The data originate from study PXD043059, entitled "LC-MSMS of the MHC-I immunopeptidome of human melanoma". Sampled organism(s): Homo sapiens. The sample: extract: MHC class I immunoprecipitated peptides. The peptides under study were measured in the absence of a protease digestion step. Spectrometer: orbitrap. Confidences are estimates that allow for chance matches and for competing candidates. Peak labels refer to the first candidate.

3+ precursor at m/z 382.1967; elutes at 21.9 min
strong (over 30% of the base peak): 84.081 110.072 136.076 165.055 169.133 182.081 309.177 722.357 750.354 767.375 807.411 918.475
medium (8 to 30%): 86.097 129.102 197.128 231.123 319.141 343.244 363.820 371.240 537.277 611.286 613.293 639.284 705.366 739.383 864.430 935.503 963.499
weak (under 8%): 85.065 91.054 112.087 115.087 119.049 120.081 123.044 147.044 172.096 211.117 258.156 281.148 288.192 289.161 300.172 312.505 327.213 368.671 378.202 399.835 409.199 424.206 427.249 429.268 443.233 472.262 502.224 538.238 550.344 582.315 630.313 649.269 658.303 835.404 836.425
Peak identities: y1 +Y = 182.08, y2 +V = 281.15, y3 +P = 378.20, b5 = 630.31, b6 +H = 767.38, b7 +P = 864.43, b8 +V = 963.50, b5-17 = 613.29, b6-17 = 750.35, b7-17^2+ = 424.21, a6 = 739.38, a8 = 935.50, int. TEDR = 502.22, int. EDRH = 538.24, immonium K-17 = 84.08, immonium H = 110.07, immonium R-17 = 112.09, immonium Y = 136.08
Assignment: KTEDRHPVY (very high, 99%)
Formula: C50H77N15O16
Monoisotopic mass: 1143.5673 Da
Precursor mass error: +0.9 ppm
Matched intensity: 42%
Backbone bonds with an ion: 4 of 8
Protein: Centrosomal protein of 152 kDa (CEP152, O94986)
Protein positions: 111-119
Species: Homo sapiens
Precursor neutral mass: 1143.568 Da